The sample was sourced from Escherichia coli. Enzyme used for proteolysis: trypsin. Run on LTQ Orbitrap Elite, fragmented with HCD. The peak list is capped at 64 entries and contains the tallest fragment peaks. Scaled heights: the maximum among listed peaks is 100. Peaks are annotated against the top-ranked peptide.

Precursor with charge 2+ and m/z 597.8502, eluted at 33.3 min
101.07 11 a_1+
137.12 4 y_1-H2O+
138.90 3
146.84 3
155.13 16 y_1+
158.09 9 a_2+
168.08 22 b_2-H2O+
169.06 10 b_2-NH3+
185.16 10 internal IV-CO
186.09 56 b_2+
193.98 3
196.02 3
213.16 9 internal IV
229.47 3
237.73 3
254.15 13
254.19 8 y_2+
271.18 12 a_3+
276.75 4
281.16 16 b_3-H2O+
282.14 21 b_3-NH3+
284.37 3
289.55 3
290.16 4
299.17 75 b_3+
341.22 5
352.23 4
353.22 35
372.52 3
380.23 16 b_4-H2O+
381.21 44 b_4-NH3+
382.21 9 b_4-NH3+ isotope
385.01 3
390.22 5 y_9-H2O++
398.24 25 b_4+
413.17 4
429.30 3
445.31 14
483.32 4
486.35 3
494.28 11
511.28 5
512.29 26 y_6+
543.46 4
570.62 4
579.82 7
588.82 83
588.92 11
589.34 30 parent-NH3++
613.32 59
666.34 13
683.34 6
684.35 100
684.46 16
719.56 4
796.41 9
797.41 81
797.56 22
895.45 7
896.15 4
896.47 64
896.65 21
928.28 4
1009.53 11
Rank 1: QGIVLATGGGSVK(+8.01) (prob. 0.99)
Modified residues: a heavy SILAC label on K13
Elemental formula: C45[13C]6H91N13[15N]2O17
Calculated monoisotopic mass: 1193.6859 Da
Precursor error: -0.1 ppm
Share of listed intensity explained: 39%
Cleavages seen: 6 of 12
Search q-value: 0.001
Protein match: Shikimate kinase 1 (aroK, P0A6D9)
Residues: 74-86
Order taken from the database: Q1-G2, L5-T7, G8-S11